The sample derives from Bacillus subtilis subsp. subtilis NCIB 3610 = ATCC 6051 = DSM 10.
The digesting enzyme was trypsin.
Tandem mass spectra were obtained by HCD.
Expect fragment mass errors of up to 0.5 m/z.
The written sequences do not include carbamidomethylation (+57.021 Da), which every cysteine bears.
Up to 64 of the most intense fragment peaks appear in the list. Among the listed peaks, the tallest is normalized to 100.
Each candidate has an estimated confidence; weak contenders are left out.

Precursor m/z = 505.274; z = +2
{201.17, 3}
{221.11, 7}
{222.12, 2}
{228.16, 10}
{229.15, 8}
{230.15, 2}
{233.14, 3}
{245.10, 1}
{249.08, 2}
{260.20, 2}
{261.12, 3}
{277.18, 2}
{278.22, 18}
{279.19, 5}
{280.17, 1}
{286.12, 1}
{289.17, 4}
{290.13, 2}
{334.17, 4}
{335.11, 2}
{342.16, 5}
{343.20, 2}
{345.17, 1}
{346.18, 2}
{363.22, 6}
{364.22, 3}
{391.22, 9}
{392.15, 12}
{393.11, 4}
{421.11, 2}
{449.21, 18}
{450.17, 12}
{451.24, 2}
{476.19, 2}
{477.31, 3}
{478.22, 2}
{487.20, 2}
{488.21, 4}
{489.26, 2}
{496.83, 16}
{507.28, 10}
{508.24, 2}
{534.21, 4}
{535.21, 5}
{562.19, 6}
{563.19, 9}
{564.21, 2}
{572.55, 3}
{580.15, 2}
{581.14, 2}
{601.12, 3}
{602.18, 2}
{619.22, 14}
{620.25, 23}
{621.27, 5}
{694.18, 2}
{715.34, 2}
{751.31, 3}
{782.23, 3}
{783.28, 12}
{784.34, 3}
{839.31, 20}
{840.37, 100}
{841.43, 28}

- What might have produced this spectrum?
  GLGYIDIMK
ID confidence: 0.99

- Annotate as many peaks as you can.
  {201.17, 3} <unknown>
{221.11, 7} <unknown>
{222.12, 2} <unknown>
{228.16, 10} <b3>
{229.15, 8} <unknown>
{230.15, 2} <unknown>
{233.14, 3} <unknown>
{245.10, 1} <unknown>
{249.08, 2} <unknown>
{260.20, 2} <y2-H2O>
{261.12, 3} <y2-NH3>
{277.18, 2} <unknown>
{278.22, 18} <y2>
{279.19, 5} <unknown>
{280.17, 1} <unknown>
{286.12, 1} <unknown>
{289.17, 4} <unknown>
{290.13, 2} <unknown>
{334.17, 4} <unknown>
{335.11, 2} <unknown>
{342.16, 5} <unknown>
{343.20, 2} <unknown>
{345.17, 1} <unknown>
{346.18, 2} <unknown>
{363.22, 6} <a4>
{364.22, 3} <unknown>
{391.22, 9} <y3 or b4>
{392.15, 12} <y6++>
{393.11, 4} <unknown>
{421.11, 2} <unknown>
{449.21, 18} <unknown>
{450.17, 12} <unknown>
{451.24, 2} <unknown>
{476.19, 2} <unknown>
{477.31, 3} <unknown>
{478.22, 2} <unknown>
{487.20, 2} <unknown>
{488.21, 4} <y4-H2O>
{489.26, 2} <unknown>
{496.83, 16} <unknown>
{507.28, 10} <unknown>
{508.24, 2} <unknown>
{534.21, 4} <unknown>
{535.21, 5} <unknown>
{562.19, 6} <unknown>
{563.19, 9} <unknown>
{564.21, 2} <unknown>
{572.55, 3} <unknown>
{580.15, 2} <unknown>
{581.14, 2} <unknown>
{601.12, 3} <unknown>
{602.18, 2} <unknown>
{619.22, 14} <b6 or y5>
{620.25, 23} <unknown>
{621.27, 5} <unknown>
{694.18, 2} <unknown>
{715.34, 2} <unknown>
{751.31, 3} <unknown>
{782.23, 3} <unknown>
{783.28, 12} <unknown>
{784.34, 3} <unknown>
{839.31, 20} <y7>
{840.37, 100} <unknown>
{841.43, 28} <unknown>

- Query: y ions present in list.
  y2, y6 and y7.

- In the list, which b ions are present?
  b3.

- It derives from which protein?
  High-affinity zinc uptake system protein ZnuA (znuA, O34966), residues 297 to 305.

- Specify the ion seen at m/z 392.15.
  Ion y6++ is the peak at m/z 392.15: the last 6 residues (YIDIMK), charge 2+.